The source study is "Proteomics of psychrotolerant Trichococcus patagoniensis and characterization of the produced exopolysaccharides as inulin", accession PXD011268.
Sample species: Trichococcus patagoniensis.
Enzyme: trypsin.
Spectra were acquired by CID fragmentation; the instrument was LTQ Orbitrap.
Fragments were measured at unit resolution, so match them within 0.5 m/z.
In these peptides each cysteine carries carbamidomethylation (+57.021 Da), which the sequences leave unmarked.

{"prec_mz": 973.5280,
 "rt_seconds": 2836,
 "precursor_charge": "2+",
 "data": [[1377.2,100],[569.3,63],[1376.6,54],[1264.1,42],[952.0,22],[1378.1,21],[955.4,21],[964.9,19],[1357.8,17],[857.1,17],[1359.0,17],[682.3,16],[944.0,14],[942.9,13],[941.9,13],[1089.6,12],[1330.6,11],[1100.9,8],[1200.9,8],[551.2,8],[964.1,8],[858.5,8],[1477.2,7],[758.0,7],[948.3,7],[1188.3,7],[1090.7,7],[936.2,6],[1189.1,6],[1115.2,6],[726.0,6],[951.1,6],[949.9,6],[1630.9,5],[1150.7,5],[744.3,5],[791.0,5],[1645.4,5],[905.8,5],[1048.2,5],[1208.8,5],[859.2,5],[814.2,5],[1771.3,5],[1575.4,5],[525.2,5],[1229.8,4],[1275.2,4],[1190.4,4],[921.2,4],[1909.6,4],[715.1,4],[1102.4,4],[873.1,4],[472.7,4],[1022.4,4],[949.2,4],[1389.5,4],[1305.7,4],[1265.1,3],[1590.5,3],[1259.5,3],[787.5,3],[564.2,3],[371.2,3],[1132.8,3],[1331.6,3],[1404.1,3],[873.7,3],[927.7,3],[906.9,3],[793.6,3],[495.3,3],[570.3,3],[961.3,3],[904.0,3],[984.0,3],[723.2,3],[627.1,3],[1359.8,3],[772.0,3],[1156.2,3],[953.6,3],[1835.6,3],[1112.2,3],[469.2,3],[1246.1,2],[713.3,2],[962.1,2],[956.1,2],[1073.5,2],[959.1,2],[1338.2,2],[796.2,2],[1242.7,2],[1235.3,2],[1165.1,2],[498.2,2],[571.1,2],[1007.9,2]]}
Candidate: ILELM(+15.99)AAVDEYIPTPVR (99%)
PTMs: oxidation on M5 | Molecular formula: C88H144N20O27S | Theoretical neutral mass: 1945.0231 Da | Precursor mass error: +9.4 ppm | Explained intensity: 19% | Bond coverage: 7 of 16 | From protein: Elongation factor Tu (tuf, A0A2T5IP87) | Residues the ladder does not order: I1-L4, A7-V8, D9-Y11, P13-T14, P15-R17
Peak annotations:
y3 371.2
y5 569.3
y6 682.3
y9 1089.6
y11 1259.5
y12 1330.6
b4 469.2
b8 857.1
y5-H2O 551.2
a10 1073.5
y5 isotope 570.3
y9 isotope 1090.7
y12 isotope 1331.6